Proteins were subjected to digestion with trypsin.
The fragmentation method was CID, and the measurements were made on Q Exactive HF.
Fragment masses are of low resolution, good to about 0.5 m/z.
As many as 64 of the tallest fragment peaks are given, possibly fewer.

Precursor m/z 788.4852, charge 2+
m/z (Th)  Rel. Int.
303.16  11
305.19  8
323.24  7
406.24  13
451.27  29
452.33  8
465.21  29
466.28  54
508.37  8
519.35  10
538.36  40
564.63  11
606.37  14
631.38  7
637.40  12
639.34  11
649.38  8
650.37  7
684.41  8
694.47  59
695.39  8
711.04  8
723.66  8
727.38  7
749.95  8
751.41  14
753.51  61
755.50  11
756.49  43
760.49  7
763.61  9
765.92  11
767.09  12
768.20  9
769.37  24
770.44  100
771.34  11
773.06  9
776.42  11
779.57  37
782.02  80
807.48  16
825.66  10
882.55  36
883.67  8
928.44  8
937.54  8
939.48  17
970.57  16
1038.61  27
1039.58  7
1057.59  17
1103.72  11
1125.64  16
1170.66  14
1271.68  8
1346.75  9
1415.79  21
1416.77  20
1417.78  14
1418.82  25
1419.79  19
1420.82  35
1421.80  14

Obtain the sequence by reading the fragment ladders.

The precursor's neutral mass is 1574.956 Da, given m/z 788.4852 and charge 2+.

Starting from water plus a proton (19.018), the y series reads from the C-terminus:
y1 451.27: +432.25 = K(+304.21)
y2 538.36: +87.09 = S
y3 637.40: +99.04 = V
y4 694.47: +57.07 = G
y5 807.48: +113.01 = L/I
y6 970.57: +163.09 = Y
y7 1057.59: +87.02 = S
y8 1170.66: +113.07 = L/I
Taking the last y ion from MH+ leaves 405.30 = T with the terminal +304.21

From a start of one proton (1.007), the b ions read from the N-terminal end:
b1 406.24: +405.23 = T with the terminal +304.21
b2 519.35: +113.11 = L/I
b3 606.37: +87.02 = S
b4 769.37: +163.00 = Y
b5 882.55: +113.18 = L/I
b6 939.48: +56.93 = G
b7 1038.61: +99.13 = V
b8 1125.64: +87.03 = S
Delta (MH+ - H2O - last b): 432.31 = K(+304.21)

The matched sequence, [TMTpro]-TLSYIGVSK[TMTpro], has a theoretical mass of 1574.953 Da. Caveat: nothing in these steps tells L from I.

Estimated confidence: 99%
Peak assignments: y4 694.47 | y2 538.36 | p-H2O^2 779.57 | b5 882.55 | y1 451.27 | b7 1038.61 | b4 769.37 | y7 1057.59 | b6 939.48 | y5 807.48 | b8 1125.64 | y6 970.57 | b3 606.37 | y8 1170.66 | b4-H2O 751.41 | b1 406.24 | y3 637.40 | b2 519.35 | y4 isotope 695.39 | b5 isotope 883.67 | y1 isotope 452.33